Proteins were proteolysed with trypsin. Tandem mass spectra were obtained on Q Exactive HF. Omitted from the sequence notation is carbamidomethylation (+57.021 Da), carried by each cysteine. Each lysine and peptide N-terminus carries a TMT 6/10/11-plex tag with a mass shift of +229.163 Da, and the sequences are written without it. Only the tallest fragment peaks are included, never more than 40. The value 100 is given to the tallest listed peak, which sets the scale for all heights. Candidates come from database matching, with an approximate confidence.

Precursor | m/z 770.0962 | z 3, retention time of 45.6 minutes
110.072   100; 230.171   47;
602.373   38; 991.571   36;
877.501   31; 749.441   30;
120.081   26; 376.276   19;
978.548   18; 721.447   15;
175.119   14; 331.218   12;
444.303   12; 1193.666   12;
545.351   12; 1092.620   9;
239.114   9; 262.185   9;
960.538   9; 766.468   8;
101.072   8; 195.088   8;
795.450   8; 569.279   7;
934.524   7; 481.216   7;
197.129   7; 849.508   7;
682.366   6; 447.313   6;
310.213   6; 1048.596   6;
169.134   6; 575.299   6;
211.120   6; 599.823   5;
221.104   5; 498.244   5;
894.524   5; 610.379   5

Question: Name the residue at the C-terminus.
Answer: It is arginine (R).

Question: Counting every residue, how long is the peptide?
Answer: 19 amino acid residues.

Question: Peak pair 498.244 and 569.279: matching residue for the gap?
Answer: The step is 71.035; alanine (A) has residue mass 71.037 and matches it.

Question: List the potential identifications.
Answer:
#1 TITGFQTHTTPVLLAHGER, confident, 99%

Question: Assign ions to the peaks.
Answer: 175.119 is y1 +R; 498.244 is y4 +HGE; 569.279 is y5 +A; 682.366 is y6 +L; 795.450 is y7 +L; 894.524 is y8 +V; 991.571 is y9 +P; 1092.620 is y10 +T; 1193.666 is y11 +T; 331.218 is b1 +T; 444.303 is b2 +I; 545.351 is b3 +T; 602.373 is b4 +G; 749.441 is b5 +F; 877.501 is b6 +Q; 978.548 is b7 +T; 481.216 is y4-NH3; 960.538 is b7-H2O; 599.823 is b9-H2O++; 721.447 is a5; 849.508 is a6; 169.134 is int(PV-CO); 195.088 is int(HG); 197.129 is int(PV); 211.120 is int(TH-CO); 221.104 is int(TH-H2O); 239.114 is int(TH); 310.213 is int(PVL); 101.072 is Imm-Q; 110.072 is Imm-H; 120.081 is Imm-F; 230.171 is intact tag

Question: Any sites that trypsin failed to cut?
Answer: None present.